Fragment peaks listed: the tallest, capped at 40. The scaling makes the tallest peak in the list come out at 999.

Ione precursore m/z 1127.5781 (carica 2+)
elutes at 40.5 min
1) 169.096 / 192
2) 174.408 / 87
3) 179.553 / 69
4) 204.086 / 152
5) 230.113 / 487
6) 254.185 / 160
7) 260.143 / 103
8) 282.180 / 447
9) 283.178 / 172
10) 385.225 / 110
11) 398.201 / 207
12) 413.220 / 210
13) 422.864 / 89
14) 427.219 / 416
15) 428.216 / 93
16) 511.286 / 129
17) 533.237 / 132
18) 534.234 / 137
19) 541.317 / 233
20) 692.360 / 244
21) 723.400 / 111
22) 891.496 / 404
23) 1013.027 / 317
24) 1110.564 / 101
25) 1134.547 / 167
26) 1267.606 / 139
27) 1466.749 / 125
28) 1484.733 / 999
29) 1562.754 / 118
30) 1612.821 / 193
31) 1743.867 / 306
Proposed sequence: TQPAIMKPTEEHPAYTQIAK, probability 0.90
Chemical formula: C100H160N26O31S; Explained intensity: 63%; Backbone bonds with an ion: 7 of 19; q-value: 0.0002; Residues whose order the peaks leave open: T1-Q2, P3-A4, P8-H12, P13-A14, Y15-K20
Matched peaks: {"internal-PA": 169.096, "b2": 230.113, "internal-MK": 260.143, "internal-PAI": 282.180, "b4": 398.201, "internal-PAIM": 413.220, "b5": 511.286, "internal-PAIMK": 541.317, "y6": 723.400, "y8": 891.496, "y18^2+": 1013.027, "y13": 1484.733, "y14": 1612.821, "y15": 1743.867}

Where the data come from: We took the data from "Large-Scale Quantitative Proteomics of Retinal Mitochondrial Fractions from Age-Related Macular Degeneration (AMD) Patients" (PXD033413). Species sampled: Homo sapiens. Experimental condition: material: retinal pigment epithelium, organelle-enriched fraction; clinical group: early AMD (Minnesota Grading System stage 2). Protein cleavage by trypsin. The experiment used Orbitrap Fusion Lumos as its mass spectrometer.